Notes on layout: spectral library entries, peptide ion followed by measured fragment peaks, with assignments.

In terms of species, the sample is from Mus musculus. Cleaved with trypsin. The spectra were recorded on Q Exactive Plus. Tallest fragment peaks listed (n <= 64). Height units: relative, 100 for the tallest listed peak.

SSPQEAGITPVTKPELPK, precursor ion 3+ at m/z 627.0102
136.075 32
143.118 10
147.076 21 a2
147.112 25 y1
169.133 20
171.113 22
175.071 19 b2
175.119 20
185.092 18
187.107 85
197.127 16
199.180 66
215.102 49
217.133 30
226.118 68
227.175 55
230.149 23
242.149 10 internal AGI
244.165 58 y2
245.127 30
258.109 17 internal EAG
298.176 10 internal TPV
332.160 10
340.182 11
349.179 19
355.161 40 internal PQE
357.250 17 y3
476.251 41
483.217 20 internal PQEAG
504.806 78 y9 2+
509.237 31
555.332 33 y10 2+
563.315 22
568.311 11
568.987 64 y16 3+
583.347 61 y5
596.286 59
608.307 61
617.298 18
617.791 24
643.375 20
676.405 19
679.341 28
697.351 26
707.375 55
711.441 16 y6
740.421 25 y14 2+
765.450 30
790.430 20
812.484 61 y7
838.442 10
854.404 28
855.375 30
887.497 21 y17-H2O 2+
911.561 16 y8
924.410 17
925.414 36
926.421 47
951.494 36
1008.604 100 y9
1012.968 16
1024.486 31
1025.484 67
1109.648 32 y10
How sure: 0.99

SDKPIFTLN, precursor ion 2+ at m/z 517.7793
72.081 23
74.061 5 T immonium
84.045 5
84.081 21 K-NH3 immonium
86.097 96 L/I immonium
87.056 14 N immonium
88.040 4 D immonium
89.060 4
101.071 3
102.055 5
110.072 10
115.087 2
116.034 2 y1-NH3
120.081 98 F immonium
129.102 28
130.086 6
133.061 61 y1
136.076 10
147.113 14
175.119 7
177.102 100
183.148 7
185.128 2
185.165 12
187.108 3
187.144 5
201.124 3
203.065 2 b2
204.136 2
205.097 28
211.144 6
213.159 2
215.139 6
219.150 3
223.107 4
226.154 4
229.118 5 y2-NH3
240.133 4
244.165 10
246.145 9 y2
249.124 2
251.102 4
258.145 8
262.119 9
276.156 7
304.165 4
344.194 3
358.213 6 internal PIF
381.193 3
391.195 4
414.197 3
439.220 10
441.249 5
451.209 2
459.259 5 internal PIFT
508.250 5
526.251 19
541.295 5 b5
625.319 15
688.369 6 b6
771.401 8 b7-H2O
772.388 5 b7-NH3
789.414 8 b7
829.407 25
How sure: 0.98

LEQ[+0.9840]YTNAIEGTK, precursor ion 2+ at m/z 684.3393
101.071 7
102.055 14 E immonium
129.102 12 y1-H2O
136.076 16 Y immonium
147.113 13 y1
152.107 2
157.133 3
171.149 3
175.119 6
197.128 8
215.139 73 a2
226.154 9
229.119 3
231.097 7 internal EQ[+0.9840]-CO
241.081 8 internal EQ[+0.9840]-H2O
243.133 62 b2
244.140 3
244.165 100
247.106 9 internal YT-H2O
259.091 15 internal EQ[+0.9840]
265.118 12 internal YT
284.125 2
287.135 3 internal TNA
304.161 3
305.181 21 y3
312.118 9
314.207 2
328.185 3
330.130 12
342.201 43
359.027 7
372.174 15 b3
397.205 3
413.274 8
416.216 3 y4-H2O
429.093 3
434.225 22 y4
441.270 3
453.699 3
456.318 4
507.242 3
547.307 15 y5
561.227 4
579.237 3
596.040 2
618.345 15 y6
649.276 9
732.392 20 y7
733.385 3
796.341 20
804.337 2 b7-NH3
815.422 3 y8-H2O
833.434 35 y8
906.390 2
907.379 9
924.402 24
978.483 3 y9-H2O
996.502 21 y9
997.493 9
1037.488 4
1107.531 8 y10-H2O
1108.523 11 y10-NH3
1125.543 37 y10
1254.576 7 y11
How sure: 0.99